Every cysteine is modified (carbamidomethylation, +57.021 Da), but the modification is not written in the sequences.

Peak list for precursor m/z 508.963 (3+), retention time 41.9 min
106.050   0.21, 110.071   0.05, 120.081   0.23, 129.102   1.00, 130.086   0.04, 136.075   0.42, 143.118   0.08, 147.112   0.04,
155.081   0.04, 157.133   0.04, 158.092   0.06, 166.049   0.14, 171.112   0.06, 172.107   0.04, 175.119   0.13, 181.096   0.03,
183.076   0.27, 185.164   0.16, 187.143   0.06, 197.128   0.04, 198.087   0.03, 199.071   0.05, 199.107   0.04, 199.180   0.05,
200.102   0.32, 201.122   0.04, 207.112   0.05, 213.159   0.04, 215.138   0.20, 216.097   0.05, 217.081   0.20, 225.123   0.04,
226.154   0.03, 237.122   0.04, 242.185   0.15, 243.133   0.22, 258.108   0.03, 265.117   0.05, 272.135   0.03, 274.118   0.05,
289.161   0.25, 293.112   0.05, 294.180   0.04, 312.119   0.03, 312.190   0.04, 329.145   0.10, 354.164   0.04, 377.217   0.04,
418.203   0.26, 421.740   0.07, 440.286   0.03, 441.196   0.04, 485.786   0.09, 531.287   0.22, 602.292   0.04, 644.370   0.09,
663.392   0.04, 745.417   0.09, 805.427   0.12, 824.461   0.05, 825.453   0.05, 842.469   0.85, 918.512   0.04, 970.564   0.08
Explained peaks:
m/z 175.12: y_1 +R
m/z 289.16: y_3 +GG
m/z 418.20: y_4 +E
m/z 531.29: y_5 +L
m/z 644.37: y_6 +L
m/z 745.42: y_7 +T
m/z 842.47: y_8 +P
m/z 421.74: y_8++
m/z 970.56: y_9 +K
m/z 485.79: y_9++
m/z 663.39: y_12++ +ELL
m/z 200.10: b_2 +AQ
m/z 329.15: b_3 +E
m/z 158.09: y_1-NH3
m/z 272.14: y_3-NH3
m/z 824.46: y_8-H2O
m/z 183.08: b_2-NH3
m/z 312.12: b_3-NH3
m/z 172.11: a_2
m/z 171.11: internal-PT-CO
m/z 181.10: internal-PT-H2O
m/z 187.14: internal-TL-CO
m/z 197.13: internal-TL-H2O
m/z 199.11: internal-PT
m/z 215.14: internal-TL
m/z 225.12: internal-EL-H2O
m/z 226.15: internal-KP
m/z 242.19: internal-LK
m/z 243.13: internal-EL
m/z 258.11: internal-QE
m/z 294.18: internal-PTL-H2O
m/z 312.19: internal-PTL
m/z 440.29: internal-LKPT
Candidate sequences:
1. AQELLKPTLLEGGR, probability 99%
PTMs: none | Theoretical neutral mass: 1523.8671 Da | Explained intensity: 54% | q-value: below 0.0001 | Organism: Phaeodactylum tricornutum | Precursor neutral mass: 1523.867 Da

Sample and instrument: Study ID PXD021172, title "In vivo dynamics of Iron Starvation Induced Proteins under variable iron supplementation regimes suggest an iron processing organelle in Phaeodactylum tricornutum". Sample organism: Phaeodactylum tricornutum. Recorded for this sample: material: cells. Protease for the digest: trypsin. Acquisition instrument: Q Exactive Plus.